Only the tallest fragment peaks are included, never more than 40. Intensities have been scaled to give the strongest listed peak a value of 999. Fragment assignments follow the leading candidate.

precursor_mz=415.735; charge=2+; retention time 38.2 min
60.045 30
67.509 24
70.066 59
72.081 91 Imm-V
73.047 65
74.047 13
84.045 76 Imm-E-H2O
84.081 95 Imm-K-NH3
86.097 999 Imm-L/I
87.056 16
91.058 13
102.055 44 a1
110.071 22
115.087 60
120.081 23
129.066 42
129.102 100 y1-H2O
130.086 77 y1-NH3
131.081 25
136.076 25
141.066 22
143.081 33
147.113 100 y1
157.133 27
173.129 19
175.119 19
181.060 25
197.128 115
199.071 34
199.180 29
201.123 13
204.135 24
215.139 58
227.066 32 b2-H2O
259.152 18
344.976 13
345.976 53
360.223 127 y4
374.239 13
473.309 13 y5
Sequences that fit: {"EDLLGGVK": "fairly confident"}
Modified residues: none
Molecular formula: C36H63N9O13
Share of listed intensity explained: 65%
Bond coverage: 3 of 7
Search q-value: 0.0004
Source protein: DUF1641 domain-containing protein (BG04_5086, A0A0B6ALY1)

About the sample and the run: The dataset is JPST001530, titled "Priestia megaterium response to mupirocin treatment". Organism of origin: Priestia megaterium NBRC 15308 = ATCC 14581. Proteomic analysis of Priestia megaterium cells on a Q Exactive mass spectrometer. Conditions of this sample: strain: NBRC 15308 (ATCC 14581). Digest: trypsin. For these measurements the instrument was Q Exactive.